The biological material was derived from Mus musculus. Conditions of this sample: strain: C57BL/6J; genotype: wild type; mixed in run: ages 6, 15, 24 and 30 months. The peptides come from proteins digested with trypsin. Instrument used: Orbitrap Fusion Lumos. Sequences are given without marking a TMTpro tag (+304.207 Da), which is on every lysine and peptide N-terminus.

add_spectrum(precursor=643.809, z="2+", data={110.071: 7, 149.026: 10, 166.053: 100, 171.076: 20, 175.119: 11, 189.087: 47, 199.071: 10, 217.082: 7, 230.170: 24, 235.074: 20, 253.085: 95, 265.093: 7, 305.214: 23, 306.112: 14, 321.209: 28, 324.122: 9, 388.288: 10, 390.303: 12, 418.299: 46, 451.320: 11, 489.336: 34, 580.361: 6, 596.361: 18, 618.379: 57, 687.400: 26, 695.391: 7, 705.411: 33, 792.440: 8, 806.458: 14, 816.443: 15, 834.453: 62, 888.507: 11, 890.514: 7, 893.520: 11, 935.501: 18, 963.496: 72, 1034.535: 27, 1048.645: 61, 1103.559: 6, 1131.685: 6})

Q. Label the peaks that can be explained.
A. 166.053: y1 | 189.087: y2-CH4SO | 199.071: internal-ES-H2O | 217.082: internal-ES | 235.074: y2-H2O | 253.085: y2 | 305.214: cleaved tag | 306.112: y3-H2O | 324.122: y3 | 390.303: a1 | 418.299: b1 | 489.336: b2 | 618.379: b3 | 687.400: b4-H2O | 705.411: b4 | 806.458: a5 | 816.443: b5-H2O | 834.453: b5 | 935.501: a6 | 963.496: b6 | 1034.535: b7 | 1103.559: b8-H2O

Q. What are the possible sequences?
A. LAESEEASM(+15.99)
P(correct): 99%

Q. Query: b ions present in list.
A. b1, b2, b3, b4, b5, b6 and b7.

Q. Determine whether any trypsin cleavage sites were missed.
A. No missed cleavages.

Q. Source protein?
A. 26S proteasome non-ATPase regulatory subunit 10 (Psmd10, Q9Z2X2), residues 223 to 231.